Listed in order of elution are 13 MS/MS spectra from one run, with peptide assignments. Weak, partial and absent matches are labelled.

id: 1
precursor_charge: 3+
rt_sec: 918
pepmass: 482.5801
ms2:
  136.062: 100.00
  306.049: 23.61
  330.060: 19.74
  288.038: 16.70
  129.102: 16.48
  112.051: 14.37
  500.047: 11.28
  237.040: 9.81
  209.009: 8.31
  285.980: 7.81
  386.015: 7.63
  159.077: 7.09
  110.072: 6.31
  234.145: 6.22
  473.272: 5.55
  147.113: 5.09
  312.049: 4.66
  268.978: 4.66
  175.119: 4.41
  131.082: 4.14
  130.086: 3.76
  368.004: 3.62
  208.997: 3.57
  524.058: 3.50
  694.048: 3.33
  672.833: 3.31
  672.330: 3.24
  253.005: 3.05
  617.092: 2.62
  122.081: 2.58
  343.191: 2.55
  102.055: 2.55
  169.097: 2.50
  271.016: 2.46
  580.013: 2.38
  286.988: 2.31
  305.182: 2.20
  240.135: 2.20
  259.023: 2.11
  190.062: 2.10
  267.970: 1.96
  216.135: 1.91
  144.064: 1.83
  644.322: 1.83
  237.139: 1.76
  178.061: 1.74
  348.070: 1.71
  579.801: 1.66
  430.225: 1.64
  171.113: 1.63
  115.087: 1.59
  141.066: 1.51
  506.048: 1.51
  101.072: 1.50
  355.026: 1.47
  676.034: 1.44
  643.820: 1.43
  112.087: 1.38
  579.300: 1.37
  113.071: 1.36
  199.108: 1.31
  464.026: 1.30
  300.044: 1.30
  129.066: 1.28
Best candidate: TGENDRTPTPAASK with an M+1 precursor
Conf.: 0.85
Also possible: something else - 0.15
Cleavages seen: 7 of 13
Ion assignments: 129.102 is y1-18, 159.077 is b2, 234.145 is y2, 473.272 is y5, 147.113 is y1, 131.082 is a2, 130.086 is y1-17, 672.833 is y13^2 isotope, 672.330 is y13^2, 102.055 is imm(E), 305.182 is y3, 216.135 is y2-18, 644.322 is y12^2 isotope, 237.139 is y5^2, 579.801 is y11^2 isotope, 141.066 is b2-18, 643.820 is y12^2, 112.087 is imm(R-17), 579.300 is y11^2

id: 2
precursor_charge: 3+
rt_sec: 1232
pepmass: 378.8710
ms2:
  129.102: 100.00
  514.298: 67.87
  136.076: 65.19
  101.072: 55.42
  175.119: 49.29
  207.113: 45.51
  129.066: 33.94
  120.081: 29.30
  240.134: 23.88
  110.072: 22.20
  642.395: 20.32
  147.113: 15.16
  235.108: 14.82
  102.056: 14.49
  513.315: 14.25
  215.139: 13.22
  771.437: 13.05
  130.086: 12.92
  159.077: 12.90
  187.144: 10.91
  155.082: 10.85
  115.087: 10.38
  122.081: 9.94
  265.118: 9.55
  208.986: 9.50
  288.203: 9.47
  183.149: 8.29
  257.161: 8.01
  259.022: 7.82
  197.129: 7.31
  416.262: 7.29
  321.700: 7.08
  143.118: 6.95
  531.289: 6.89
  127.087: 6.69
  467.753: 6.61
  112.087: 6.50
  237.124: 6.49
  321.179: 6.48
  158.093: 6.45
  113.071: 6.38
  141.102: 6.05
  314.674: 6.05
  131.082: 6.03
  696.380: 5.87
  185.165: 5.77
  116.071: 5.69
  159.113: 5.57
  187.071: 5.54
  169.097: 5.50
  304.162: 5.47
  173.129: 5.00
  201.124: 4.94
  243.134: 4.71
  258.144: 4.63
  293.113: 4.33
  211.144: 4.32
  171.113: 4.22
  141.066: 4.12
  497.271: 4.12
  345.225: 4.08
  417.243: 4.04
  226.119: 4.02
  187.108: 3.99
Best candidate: GAAYEKPIER with an M+1 precursor
Conf.: 0.99
Cleavages seen: 8 of 9
Ion assignments: 514.298 is y4, 136.076 is imm(Y), 101.072 is a2, 175.119 is y1, 129.066 is b2, 642.395 is y5, 102.056 is imm(E), 771.437 is y6, 321.700 is y5^2, 467.753 is y7^2, 112.087 is imm(R-17), 158.093 is y1-17, 304.162 is y2, 497.271 is y4-17, 417.243 is y3

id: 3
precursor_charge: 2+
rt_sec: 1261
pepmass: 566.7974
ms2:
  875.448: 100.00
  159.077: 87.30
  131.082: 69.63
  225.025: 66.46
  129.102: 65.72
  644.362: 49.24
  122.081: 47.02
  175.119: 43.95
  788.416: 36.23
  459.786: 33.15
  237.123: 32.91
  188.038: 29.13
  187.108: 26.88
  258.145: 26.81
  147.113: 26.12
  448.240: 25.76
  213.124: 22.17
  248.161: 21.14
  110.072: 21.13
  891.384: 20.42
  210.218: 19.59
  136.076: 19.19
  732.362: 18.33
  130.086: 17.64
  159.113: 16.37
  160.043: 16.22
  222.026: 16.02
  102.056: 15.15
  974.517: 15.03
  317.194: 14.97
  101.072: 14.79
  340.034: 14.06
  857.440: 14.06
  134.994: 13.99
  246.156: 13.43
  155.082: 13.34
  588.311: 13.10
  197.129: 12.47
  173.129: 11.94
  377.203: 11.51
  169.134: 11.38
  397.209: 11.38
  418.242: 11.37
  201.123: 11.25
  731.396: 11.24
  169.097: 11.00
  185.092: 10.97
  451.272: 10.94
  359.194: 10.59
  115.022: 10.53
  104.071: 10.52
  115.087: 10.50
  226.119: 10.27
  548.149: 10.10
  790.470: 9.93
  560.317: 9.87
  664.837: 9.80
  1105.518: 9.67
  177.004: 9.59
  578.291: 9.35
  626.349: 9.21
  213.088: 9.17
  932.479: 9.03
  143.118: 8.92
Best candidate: SAVSGSPVAETK
Conf.: 0.99
Cleavages seen: 9 of 11
Ion assignments: 875.448 is y9, 159.077 is b2, 131.082 is a2, 129.102 is y1-18, 644.362 is y6, 788.416 is y8, 258.145 is b3, 147.113 is y1, 448.240 is y4, 248.161 is y2, 130.086 is y1-17, 102.056 is imm(E), 974.517 is y10, 857.440 is y9-18, 377.203 is y3, 397.209 is int(PVAE), 731.396 is y7, 359.194 is y3-18, 626.349 is y6-18

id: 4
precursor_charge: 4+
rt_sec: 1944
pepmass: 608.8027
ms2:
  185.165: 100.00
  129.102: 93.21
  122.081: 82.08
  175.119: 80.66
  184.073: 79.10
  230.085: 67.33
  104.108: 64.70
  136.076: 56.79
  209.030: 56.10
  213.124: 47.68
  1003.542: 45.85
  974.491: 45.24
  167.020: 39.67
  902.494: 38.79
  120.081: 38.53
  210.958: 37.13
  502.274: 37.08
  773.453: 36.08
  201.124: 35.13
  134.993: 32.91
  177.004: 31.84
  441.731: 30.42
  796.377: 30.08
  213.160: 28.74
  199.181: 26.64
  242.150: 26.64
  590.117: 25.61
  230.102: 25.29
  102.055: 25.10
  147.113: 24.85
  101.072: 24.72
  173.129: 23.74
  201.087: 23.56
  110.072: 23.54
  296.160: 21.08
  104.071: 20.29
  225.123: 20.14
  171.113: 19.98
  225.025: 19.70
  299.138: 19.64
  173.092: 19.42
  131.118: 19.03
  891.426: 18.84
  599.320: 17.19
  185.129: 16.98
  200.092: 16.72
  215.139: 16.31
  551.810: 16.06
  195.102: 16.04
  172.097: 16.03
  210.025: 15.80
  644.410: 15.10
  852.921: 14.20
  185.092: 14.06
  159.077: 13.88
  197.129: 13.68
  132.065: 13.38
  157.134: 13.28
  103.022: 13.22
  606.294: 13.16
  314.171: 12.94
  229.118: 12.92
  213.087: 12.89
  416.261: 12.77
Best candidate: LVEAADQLSDKYTDHADDLRR with an M+1 precursor
Conf.: 0.90
Cleavages seen: 5 of 20
Ion assignments: 185.165 is a2, 175.119 is y1, 136.076 is imm(Y), 441.731 is y7^2, 796.377 is y13^2, 213.160 is b2, 102.055 is imm(E), 101.072 is imm(Q), 110.072 is imm(H), 852.921 is y14^2

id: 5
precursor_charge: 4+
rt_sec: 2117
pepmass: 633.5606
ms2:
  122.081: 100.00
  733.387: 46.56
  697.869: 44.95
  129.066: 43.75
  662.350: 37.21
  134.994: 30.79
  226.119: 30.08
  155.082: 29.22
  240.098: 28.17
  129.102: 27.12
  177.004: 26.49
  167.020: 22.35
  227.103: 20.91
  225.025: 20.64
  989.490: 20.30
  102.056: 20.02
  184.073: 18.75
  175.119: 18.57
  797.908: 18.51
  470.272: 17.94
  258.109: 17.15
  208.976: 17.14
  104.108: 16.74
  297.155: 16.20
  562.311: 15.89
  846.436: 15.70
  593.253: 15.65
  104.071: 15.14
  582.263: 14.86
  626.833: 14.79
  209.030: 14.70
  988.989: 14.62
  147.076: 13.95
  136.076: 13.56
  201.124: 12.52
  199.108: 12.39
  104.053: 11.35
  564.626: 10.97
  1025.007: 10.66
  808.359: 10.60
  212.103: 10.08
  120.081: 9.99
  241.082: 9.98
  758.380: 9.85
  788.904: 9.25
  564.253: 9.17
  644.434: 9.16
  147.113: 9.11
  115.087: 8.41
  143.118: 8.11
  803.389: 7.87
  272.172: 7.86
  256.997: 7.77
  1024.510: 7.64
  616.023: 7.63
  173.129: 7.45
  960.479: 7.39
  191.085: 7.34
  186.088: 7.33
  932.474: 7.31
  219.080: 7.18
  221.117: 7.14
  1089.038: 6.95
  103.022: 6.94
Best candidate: EQPGAAGGGGGPEAAAENVFHRPPTR with an M+1 precursor
Conf.: 0.99
Cleavages seen: 13 of 25
Ion assignments: 733.387 is y13^2, 697.869 is y12^2, 662.350 is y11^2, 226.119 is int(PGA), 240.098 is b2-18, 989.490 is y20^2 isotope, 102.056 is a1, 175.119 is y1, 797.908 is y14^2, 470.272 is y4, 258.109 is b2, 297.155 is int(PGAA), 562.311 is y9^2, 846.436 is y15^2, 626.833 is y10^2, 988.989 is y20^2, 564.626 is y15^3, 1025.007 is y21^2 isotope, 212.103 is int(GGP), 120.081 is imm(F), 241.082 is b2-17, 758.380 is y24^3, 788.904 is y14-18^2, 1024.510 is y21^2, 960.479 is y19^2, 186.088 is int(AGG)

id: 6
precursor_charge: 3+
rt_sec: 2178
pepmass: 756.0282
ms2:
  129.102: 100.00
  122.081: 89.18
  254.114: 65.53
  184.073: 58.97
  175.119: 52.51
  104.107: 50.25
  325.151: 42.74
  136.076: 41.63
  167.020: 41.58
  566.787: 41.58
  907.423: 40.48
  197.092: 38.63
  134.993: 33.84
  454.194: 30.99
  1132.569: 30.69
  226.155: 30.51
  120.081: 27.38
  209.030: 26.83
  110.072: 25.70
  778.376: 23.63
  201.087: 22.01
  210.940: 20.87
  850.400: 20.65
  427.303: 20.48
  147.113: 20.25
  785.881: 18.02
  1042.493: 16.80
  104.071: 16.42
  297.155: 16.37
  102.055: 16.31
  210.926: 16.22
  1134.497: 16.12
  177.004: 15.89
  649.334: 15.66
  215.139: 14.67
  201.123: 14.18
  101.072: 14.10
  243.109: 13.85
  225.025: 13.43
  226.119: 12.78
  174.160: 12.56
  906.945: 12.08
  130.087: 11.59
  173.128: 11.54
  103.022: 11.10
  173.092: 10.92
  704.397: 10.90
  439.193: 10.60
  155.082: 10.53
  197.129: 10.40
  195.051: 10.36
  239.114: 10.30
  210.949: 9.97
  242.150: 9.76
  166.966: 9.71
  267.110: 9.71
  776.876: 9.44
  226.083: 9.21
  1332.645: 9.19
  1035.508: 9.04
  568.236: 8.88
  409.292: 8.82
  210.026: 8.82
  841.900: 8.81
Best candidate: VN[Ammonia-loss]GAEIEHTAEPKEETEIMR
Conf.: 0.75
Also possible: something else - 0.25
Ion assignments: 254.114 is b3, 175.119 is y1, 325.151 is b4, 566.787 is y9^2, 907.423 is y7, 197.092 is b2, 454.194 is b5, 1132.569 is y9, 110.072 is imm(H), 778.376 is y6, 850.400 is y14^2, 785.881 is y13^2, 297.155 is a4, 102.055 is imm(E), 1134.497 is b11, 649.334 is y5, 226.119 is a3, 906.945 is y15^2, 439.193 is int(EHTA), 776.876 is y13-18^2, 226.083 is int(N[Ammonia-loss]GA), 1332.645 is y11, 1035.508 is y8

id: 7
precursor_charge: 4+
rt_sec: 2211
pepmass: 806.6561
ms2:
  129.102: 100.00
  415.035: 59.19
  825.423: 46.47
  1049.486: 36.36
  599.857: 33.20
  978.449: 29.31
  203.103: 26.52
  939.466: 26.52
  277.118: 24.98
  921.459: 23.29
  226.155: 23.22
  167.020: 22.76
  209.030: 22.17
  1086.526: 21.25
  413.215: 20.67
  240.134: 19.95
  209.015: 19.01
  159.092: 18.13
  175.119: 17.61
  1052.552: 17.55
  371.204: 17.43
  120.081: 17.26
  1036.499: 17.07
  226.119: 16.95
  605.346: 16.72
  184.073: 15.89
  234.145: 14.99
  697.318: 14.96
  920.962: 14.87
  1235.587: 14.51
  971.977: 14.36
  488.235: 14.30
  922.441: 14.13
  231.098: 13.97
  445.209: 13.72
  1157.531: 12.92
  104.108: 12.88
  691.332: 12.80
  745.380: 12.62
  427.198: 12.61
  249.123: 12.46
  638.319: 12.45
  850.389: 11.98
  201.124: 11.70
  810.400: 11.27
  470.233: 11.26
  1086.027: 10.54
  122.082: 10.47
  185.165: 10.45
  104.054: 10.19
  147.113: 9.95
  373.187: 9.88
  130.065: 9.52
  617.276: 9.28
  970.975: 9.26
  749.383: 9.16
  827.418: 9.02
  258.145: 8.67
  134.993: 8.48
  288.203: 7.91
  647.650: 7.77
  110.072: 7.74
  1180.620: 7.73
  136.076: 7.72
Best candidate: TEKEEKPDEAPKPQFWMVINPNKDHSK with an M+1 precursor
Conf.: 0.99
Cleavages seen: 14 of 26; From protein: Ig-like domain-containing protein (A0A1I8I158); Protein positions: 122-148
Ion assignments: 129.102 is y1-18, 825.423 is y7, 203.103 is a2, 939.466 is y8, 921.459 is y8-18, 1086.526 is b18^2 isotope, 413.215 is y7^2, 159.092 is imm(W), 1052.552 is y9, 371.204 is y3, 120.081 is imm(F), 1036.499 is b17^2, 234.145 is y2, 920.962 is y15^2, 488.235 is b4, 922.441 is y8-17, 231.098 is b2, 1157.531 is b10, 691.332 is b17^3, 745.380 is b6, 638.319 is int(PDEAPK), 470.233 is y8^2, 1086.027 is b18^2, 104.054 is imm(M), 147.113 is y1, 373.187 is b6^2, 617.276 is b5, 970.975 is b16^2, 647.650 is b16^3, 110.072 is imm(H)

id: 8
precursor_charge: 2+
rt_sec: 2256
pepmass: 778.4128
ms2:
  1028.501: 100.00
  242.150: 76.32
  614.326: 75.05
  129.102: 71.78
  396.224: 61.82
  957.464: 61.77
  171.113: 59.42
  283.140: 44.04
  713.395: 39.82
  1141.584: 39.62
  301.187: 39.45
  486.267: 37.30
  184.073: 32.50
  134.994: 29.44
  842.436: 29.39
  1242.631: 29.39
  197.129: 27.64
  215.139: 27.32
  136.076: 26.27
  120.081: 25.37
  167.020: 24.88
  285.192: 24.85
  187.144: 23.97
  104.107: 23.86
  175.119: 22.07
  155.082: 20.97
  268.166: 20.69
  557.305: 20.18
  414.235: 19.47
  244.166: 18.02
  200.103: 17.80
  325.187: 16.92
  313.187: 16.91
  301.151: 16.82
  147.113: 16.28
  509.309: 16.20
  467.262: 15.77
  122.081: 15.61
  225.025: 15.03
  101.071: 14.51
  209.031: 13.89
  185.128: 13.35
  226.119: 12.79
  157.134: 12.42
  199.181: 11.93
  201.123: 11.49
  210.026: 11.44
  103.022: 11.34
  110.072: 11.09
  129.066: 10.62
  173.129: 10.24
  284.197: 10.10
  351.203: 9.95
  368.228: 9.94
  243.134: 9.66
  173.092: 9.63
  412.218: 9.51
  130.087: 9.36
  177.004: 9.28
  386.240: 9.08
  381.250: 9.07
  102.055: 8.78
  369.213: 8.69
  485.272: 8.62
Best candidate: IGAATLADEVGAGQGPK with an M+1 precursor
Conf.: 0.99
Cleavages seen: 12 of 16
Ion assignments: 1028.501 is y11, 242.150 is b3, 614.326 is y7, 129.102 is y1-18, 396.224 is b5-18, 957.464 is y10, 171.113 is b2, 283.140 is int(QGP), 1141.584 is y12, 301.187 is y3, 486.267 is y5, 1242.631 is y13, 197.129 is int(TL-18), 215.139 is int(TL), 285.192 is a4, 187.144 is int(TL-28), 155.082 is int(GP), 557.305 is y6, 414.235 is b5, 244.166 is y2, 200.103 is int(GAA), 313.187 is b4, 301.151 is int(GAAT), 147.113 is y1, 509.309 is b6-18, 101.071 is imm(Q), 185.128 is int(LA), 157.134 is int(LA-28), 129.066 is int(GA), 173.092 is int(AT), 412.218 is y4-17, 130.087 is y1-17, 386.240 is a5, 102.055 is imm(E)

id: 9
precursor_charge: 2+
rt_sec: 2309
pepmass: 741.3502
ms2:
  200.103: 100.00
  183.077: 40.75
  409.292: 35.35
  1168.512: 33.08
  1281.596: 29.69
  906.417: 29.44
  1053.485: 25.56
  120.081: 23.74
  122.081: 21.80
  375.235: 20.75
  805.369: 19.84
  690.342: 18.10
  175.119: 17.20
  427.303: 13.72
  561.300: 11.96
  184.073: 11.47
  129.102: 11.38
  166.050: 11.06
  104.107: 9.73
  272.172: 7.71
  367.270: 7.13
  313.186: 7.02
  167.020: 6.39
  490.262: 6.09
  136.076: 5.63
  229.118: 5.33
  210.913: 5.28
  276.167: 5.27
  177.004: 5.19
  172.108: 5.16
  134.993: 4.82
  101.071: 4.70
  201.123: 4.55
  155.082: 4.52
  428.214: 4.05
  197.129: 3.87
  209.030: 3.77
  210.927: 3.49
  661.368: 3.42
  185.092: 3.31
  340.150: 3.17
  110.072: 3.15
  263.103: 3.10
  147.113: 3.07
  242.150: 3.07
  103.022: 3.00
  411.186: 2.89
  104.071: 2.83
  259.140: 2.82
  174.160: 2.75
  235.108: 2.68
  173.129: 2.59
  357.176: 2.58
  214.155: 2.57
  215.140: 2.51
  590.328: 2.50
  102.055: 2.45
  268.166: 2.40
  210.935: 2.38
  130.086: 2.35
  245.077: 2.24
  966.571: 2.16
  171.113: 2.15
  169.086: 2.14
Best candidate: AQLDFTDEADVTR with an M+1 precursor
Conf.: 0.99
Cleavages seen: 11 of 12
Ion assignments: 200.103 is b2, 183.077 is b2-17, 1168.512 is y10, 1281.596 is y11, 906.417 is y8, 1053.485 is y9, 120.081 is imm(F), 375.235 is y3, 805.369 is y7, 690.342 is y6, 175.119 is y1, 561.300 is y5, 313.186 is b3, 490.262 is y4, 229.118 is int(LD), 276.167 is y2, 172.108 is a2, 101.071 is imm(Q), 201.123 is int(VT), 428.214 is b4, 263.103 is int(DF), 242.150 is int(QL), 411.186 is b4-17, 259.140 is y2-17, 235.108 is int(DF-28), 173.129 is int(VT-28), 357.176 is int(QLD), 214.155 is int(QL-28), 102.055 is imm(E), 245.077 is int(DE)

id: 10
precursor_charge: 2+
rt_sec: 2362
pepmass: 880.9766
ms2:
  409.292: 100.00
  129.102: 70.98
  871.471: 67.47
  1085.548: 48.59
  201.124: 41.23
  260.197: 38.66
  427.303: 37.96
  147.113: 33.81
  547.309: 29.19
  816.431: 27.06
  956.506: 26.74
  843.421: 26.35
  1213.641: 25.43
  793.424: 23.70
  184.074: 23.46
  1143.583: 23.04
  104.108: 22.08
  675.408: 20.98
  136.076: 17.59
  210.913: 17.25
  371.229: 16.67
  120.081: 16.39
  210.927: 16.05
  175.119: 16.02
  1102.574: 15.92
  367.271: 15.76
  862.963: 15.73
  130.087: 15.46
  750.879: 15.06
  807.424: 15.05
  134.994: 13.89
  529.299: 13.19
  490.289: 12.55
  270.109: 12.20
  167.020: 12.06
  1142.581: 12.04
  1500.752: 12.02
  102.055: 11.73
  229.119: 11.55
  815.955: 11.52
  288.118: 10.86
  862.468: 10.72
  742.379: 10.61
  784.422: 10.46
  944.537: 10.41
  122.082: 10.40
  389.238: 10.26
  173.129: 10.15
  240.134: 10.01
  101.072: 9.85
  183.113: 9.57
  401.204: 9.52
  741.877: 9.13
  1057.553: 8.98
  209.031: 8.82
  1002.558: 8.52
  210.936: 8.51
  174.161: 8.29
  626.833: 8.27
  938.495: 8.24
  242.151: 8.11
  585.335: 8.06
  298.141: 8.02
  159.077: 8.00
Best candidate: EVSLREEIEKGTELK with an M+1 precursor
Conf.: 0.99
Cleavages seen: 11 of 14; From protein: Thymosin beta (BOX15_Mlig016979g1, A0A267DFY6); Protein positions: 46-60
Ion assignments: 129.102 is y1-18, 871.471 is precursor-18^2, 1085.548 is b9, 201.124 is a2, 260.197 is y2, 147.113 is y1, 547.309 is y5, 956.506 is b8, 843.421 is b7, 1213.641 is b10, 675.408 is y6, 371.229 is y3-18, 130.087 is y1-17, 750.879 is b13^2, 807.424 is b14^2, 529.299 is y5-18, 490.289 is y4, 270.109 is int(GTE-18), 1500.752 is b13, 102.055 is a1, 229.119 is b2, 815.955 is y14^2, 288.118 is int(GTE), 742.379 is b13-18^2 isotope, 389.238 is y3, 401.204 is int(GTEL), 741.877 is b13-18^2, 1057.553 is a9, 626.833 is b11-18^2, 938.495 is b8-18, 585.335 is b5, 298.141 is b3-18, 159.077 is int(GT)

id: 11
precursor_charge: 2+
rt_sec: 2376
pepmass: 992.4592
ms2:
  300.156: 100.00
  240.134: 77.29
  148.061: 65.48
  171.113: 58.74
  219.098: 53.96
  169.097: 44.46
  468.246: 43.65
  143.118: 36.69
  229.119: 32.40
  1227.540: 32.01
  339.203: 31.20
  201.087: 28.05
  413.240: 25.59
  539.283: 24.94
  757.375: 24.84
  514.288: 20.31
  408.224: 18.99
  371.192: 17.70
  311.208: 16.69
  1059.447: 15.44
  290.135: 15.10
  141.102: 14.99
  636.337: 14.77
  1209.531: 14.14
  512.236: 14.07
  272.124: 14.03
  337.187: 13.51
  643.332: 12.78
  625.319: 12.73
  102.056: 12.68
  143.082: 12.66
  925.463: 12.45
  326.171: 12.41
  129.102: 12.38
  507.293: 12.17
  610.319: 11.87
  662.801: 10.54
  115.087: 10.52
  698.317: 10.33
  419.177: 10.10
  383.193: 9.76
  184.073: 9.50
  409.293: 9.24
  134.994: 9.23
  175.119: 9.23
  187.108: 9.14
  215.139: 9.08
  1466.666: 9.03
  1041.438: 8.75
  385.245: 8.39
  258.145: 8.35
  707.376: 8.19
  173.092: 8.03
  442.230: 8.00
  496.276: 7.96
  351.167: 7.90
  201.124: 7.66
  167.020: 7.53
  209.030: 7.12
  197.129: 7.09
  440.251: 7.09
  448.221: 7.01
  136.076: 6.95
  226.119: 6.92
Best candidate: AVEITEN[Deamidated]GDEPAPAAVEAAE
Conf.: 0.50
Also possible: AVELTEN[Deamidated]GDEPAPAAVEAAE - 0.50
The sequence fits with Ile and with Leu.
Ion assignments for the first candidate: 300.156 is b3, 240.134 is int(APA), 148.061 is y1, 171.113 is b2, 219.098 is y2, 169.097 is int(PA), 468.246 is int(PAAVE), 143.118 is a2, 229.119 is int(VE), 1227.540 is b12, 339.203 is int(PAAV), 201.087 is y2-18, 413.240 is b4, 539.283 is int(PAAVEA), 757.375 is y8, 514.288 is b5, 408.224 is int(PAPAA), 371.192 is int(AAVE), 1059.447 is b10, 290.135 is y3, 141.102 is int(PA-28), 1209.531 is b12-18, 272.124 is y3-18, 337.187 is int(PAPA), 643.332 is b6, 625.319 is b6-18, 102.056 is imm(E), 143.082 is int(AA), 925.463 is y10, 507.293 is int(PAPAAV), 115.087 is int(AA-28), 419.177 is y4, 215.139 is int(IT), 1466.666 is b15, 1041.438 is b10-18, 385.245 is a4, 496.276 is b5-18, 201.124 is int(VE-28), 197.129 is int(IT-18)

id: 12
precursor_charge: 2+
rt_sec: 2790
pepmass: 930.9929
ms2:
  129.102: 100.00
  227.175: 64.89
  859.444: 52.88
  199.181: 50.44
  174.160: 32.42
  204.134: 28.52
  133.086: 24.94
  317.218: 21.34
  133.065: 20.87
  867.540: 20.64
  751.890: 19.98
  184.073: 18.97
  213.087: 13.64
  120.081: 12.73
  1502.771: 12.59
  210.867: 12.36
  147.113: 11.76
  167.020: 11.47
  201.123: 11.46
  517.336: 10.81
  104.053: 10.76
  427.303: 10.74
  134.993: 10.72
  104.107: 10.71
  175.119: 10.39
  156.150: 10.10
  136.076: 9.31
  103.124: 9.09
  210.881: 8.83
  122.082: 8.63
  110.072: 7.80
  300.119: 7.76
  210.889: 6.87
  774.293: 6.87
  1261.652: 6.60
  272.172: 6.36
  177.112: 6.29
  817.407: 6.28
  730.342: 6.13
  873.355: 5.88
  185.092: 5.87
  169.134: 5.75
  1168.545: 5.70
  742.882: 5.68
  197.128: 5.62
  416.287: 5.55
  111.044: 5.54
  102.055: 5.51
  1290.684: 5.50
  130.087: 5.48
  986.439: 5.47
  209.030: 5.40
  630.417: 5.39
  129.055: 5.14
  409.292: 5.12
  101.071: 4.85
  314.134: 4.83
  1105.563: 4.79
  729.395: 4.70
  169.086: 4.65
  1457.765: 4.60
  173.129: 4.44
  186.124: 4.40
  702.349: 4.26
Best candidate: IIMPDSGSQSDVITVIGK with an M+1 precursor
Conf.: 0.99
Cleavages seen: 9 of 17
Ion assignments: 129.102 is y1-18, 227.175 is b2, 199.181 is a2, 204.134 is y2, 317.218 is y3, 751.890 is y15^2, 1502.771 is y15, 147.113 is y1, 517.336 is y5, 104.053 is imm(M), 300.119 is int(PDS), 817.407 is y16^2, 742.882 is y15-18^2, 416.287 is y4, 1290.684 is y13, 130.087 is y1-17, 630.417 is y6, 101.071 is imm(Q), 186.124 is y2-18

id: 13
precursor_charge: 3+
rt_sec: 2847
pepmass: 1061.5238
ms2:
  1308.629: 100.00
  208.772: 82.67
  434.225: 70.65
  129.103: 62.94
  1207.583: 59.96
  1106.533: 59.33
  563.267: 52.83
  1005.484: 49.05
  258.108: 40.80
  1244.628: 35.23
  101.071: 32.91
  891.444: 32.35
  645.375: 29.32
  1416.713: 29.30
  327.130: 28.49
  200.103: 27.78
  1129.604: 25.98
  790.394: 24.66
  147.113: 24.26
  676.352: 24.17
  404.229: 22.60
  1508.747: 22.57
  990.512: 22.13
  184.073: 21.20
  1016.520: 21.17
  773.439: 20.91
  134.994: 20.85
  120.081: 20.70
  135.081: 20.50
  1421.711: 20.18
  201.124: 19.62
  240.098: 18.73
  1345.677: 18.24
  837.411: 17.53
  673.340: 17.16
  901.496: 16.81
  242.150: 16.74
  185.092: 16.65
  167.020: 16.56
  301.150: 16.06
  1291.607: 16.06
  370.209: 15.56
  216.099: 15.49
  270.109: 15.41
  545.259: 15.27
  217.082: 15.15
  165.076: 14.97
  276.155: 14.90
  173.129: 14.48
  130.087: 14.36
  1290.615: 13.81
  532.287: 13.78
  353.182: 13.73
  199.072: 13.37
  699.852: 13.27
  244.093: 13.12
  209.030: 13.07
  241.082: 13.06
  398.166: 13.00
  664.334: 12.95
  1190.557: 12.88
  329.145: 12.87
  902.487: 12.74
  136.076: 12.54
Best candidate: KFQQLQQDLDTAQESLTTTNTNLEGTEK with an M+1 precursor
Conf.: 0.99
Cleavages seen: 22 of 27
Ion assignments: 1308.629 is y12, 434.225 is y4, 129.103 is y1-18, 1207.583 is y11, 1106.533 is y10, 563.267 is y5, 1005.484 is y9, 258.108 is int(QE), 1244.628 is b10, 101.071 is imm(Q), 891.444 is y8, 645.375 is b5, 1416.713 is b12, 200.103 is int(AQ), 1129.604 is b9, 790.394 is y7, 147.113 is y1, 676.352 is y6, 404.229 is b3, 1508.747 is y14, 1016.520 is b8, 120.081 is imm(F), 1421.711 is y13, 201.124 is int(SL), 240.098 is int(QE-18), 1345.677 is b11, 837.411 is b14^2, 673.340 is b11^2, 901.496 is b7, 242.150 is int(QL), 301.150 is int(TAQ), 1291.607 is y12-17, 370.209 is int(QQL), 216.099 is int(TN), 545.259 is y5-18, 217.082 is int(DT), 276.155 is y2, 173.129 is int(SL-28), 130.087 is y1-17, 1290.615 is y12-18, 532.287 is b4, 199.072 is int(DT-18), 699.852 is b12-18^2, 244.093 is int(QD), 664.334 is b11-18^2, 1190.557 is y11-17, 329.145 is int(AQE)

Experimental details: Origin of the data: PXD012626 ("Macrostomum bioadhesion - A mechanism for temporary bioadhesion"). Origin (species): Macrostomum lignano. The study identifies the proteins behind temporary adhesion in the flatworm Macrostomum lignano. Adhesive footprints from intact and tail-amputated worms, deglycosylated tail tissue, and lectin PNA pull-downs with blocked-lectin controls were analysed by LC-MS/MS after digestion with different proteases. Experimental condition: strain: DV1. The proteins underwent trypsin digestion. The instrument in this experiment was Q Exactive; ions were fragmented by HCD.